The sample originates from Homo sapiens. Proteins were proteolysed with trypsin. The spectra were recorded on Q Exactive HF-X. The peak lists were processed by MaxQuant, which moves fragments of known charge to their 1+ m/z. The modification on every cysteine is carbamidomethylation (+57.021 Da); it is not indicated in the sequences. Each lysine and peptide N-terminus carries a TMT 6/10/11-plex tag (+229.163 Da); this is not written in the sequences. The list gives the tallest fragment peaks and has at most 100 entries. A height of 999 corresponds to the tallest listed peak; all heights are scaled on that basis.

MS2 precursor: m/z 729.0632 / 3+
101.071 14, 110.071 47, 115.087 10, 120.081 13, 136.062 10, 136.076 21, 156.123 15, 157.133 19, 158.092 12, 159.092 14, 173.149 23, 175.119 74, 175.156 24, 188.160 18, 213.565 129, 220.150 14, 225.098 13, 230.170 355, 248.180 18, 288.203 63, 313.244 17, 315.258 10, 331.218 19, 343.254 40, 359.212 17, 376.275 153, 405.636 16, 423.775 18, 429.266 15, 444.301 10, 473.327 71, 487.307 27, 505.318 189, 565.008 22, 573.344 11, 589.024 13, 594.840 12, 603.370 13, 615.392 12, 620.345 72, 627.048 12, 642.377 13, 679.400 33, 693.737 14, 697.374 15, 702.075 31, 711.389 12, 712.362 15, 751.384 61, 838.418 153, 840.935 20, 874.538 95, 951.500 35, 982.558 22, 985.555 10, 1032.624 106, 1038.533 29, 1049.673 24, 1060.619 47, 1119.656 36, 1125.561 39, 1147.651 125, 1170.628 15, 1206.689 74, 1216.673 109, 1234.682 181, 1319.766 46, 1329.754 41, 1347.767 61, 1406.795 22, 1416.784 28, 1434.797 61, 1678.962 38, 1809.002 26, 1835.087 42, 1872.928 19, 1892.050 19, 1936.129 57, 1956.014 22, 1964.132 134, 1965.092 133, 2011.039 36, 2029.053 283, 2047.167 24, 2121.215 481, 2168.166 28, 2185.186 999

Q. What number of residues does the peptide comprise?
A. A total of 13 residues.

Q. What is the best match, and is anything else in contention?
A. EKASWSSLSMDEK - high, 99%

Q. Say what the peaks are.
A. 159.092 Imm-W | 230.170 cleaved tag | 331.218 a1 | 359.212 b1 | 376.275 y1 | 487.307 y2-18 | 505.318 y2 | 620.345 y3 | 751.384 y4 | 838.418 y5 | 840.935 b11^2 | 874.538 b4 | 951.500 y6 | 1032.624 a5 | 1038.533 y7 | 1060.619 b5 | 1119.656 a6 | 1125.561 y8 | 1147.651 b6 | 1206.689 a7 | 1216.673 b7-18 | 1234.682 b7 | 1319.766 a8 | 1329.754 b8-18 | 1347.767 b8 | 1406.795 a9 | 1416.784 b9-18 | 1434.797 b9 | 2185.186 parent